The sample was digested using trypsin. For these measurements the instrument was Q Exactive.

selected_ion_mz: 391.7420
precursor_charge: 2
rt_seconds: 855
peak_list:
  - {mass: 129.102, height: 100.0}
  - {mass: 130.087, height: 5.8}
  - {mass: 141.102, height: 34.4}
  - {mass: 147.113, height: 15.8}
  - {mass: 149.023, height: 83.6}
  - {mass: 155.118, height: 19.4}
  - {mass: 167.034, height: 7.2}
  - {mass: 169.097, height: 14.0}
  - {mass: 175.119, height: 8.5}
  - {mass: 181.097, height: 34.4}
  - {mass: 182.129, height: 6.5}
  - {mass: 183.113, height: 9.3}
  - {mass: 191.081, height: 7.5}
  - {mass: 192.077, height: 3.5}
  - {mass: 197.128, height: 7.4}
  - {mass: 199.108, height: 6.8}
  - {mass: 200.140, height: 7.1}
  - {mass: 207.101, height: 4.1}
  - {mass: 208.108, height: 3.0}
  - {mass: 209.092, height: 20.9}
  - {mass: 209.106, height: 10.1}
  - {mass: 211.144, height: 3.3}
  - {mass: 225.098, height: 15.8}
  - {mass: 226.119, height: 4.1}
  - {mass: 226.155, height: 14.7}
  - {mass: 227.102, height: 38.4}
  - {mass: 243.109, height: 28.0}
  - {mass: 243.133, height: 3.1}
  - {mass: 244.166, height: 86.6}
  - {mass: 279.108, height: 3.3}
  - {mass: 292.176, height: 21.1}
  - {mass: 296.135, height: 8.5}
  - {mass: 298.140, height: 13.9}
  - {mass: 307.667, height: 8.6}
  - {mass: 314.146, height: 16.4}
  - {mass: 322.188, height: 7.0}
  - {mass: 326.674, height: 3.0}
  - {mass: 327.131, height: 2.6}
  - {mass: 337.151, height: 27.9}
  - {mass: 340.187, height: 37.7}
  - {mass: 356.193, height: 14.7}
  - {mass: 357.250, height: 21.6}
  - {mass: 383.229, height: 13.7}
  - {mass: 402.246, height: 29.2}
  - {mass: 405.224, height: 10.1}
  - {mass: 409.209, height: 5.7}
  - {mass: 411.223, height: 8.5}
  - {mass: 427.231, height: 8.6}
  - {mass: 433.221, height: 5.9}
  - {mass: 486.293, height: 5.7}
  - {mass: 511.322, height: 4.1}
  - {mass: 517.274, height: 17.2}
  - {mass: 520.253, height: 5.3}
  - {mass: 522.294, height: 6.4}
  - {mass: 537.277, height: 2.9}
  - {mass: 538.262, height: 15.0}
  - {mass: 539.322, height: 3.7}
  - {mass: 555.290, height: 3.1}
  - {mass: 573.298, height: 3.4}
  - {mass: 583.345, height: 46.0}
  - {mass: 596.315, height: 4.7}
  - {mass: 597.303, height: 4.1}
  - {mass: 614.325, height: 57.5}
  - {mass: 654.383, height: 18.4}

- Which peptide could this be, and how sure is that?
  #1 KAPELPK [very high]

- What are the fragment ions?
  {"147.113": "y(1)", "244.166": "y(2)", "357.250": "y(3)", "486.293": "y(4)", "583.345": "y(5)", "292.176": "y(5)^2+", "654.383": "y(6)", "200.140": "b(2)", "539.322": "b(5)", "129.102": "y(1)-H2O", "130.087": "y(1)-NH3", "226.155": "y(2)-H2O", "182.129": "b(2)-H2O", "183.113": "b(2)-NH3", "409.209": "b(4)-NH3", "522.294": "b(5)-NH3", "511.322": "a(5)", "383.229": "precursor-NH3^2+", "298.140": "internal-APE", "340.187": "internal-PEL", "411.223": "internal-APEL"}